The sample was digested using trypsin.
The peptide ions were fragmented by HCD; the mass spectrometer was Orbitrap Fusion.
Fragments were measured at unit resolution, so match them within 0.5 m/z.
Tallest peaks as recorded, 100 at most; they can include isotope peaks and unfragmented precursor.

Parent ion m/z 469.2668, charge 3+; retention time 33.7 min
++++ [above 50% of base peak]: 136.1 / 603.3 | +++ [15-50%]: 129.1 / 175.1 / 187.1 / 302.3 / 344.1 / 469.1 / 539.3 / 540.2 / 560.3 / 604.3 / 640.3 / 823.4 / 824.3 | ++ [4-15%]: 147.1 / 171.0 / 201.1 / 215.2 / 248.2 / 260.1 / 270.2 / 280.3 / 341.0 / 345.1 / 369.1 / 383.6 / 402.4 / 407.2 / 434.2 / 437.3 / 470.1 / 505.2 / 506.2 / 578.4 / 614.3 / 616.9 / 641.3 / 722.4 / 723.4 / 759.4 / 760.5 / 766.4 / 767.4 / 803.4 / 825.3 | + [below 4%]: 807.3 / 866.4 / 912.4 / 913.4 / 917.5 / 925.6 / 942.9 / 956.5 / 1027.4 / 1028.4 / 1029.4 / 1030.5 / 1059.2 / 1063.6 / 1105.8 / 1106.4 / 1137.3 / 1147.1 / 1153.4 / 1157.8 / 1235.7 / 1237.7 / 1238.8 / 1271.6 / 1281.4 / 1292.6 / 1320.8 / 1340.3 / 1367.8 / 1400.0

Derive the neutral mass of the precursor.
In daltons, 1404.779, from (m/z − 1.00728) × 3.

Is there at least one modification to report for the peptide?
Yes. Mods: oxidation on M10.

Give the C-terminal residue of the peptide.
Lysine, written K.

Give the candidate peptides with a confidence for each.
  IAREIGYPVM(+15.99)IK (high, 99%)

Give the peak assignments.
147.1 y1; 260.1 y2; 407.2 y3; 506.2 y4; 603.3 y5; 302.3 y5^2; 766.4 y6; 383.6 y6^2; 823.4 y7; 1292.6 y11; 171.0 b3^2; 640.3 b6; 803.4 b7; 402.4 b7^2; 129.1 y1-18; 136.1 imm. Y; 604.3 y5 iso1; 641.3 b6 iso1

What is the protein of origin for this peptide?
Propionyl-CoA carboxylase alpha chain, mitochondrial (Pcca, Q91ZA3), residues 204 to 215.